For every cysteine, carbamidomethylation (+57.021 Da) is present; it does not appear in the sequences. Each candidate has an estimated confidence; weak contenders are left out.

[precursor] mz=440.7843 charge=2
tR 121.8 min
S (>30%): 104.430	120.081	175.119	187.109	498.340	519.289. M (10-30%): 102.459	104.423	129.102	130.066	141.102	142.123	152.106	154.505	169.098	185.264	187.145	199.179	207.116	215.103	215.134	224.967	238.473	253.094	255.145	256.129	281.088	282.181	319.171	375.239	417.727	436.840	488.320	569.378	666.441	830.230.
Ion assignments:
175.119,y1 +R
498.340,y4 +LLP
569.378,y5 +A
666.441,y6 +P
255.145,y2-NH3
375.239,y7-H2O++
187.145,a2
282.181,internal PAL
Sequence: LTPALLPR 0.99
Formula: C41H73N11O10
Calculated mass: 879.5542 Da
Precursor error: -0.2 ppm
Bond coverage: 4 of 7
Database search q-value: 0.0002
Source protein: Type I secretion system ATPase (L490_0944, A0ABR4RGQ4)
Residues: 57-64
Protein's organism: Bordetella bronchiseptica
Residues the ladder does not order: L1-T2, L5-P7

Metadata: The sample originates from Bordetella bronchiseptica. Experimental condition: material: cells; medium: Stainer-Scholte medium. The proteins were cleaved with trypsin. MS used: Q Exactive.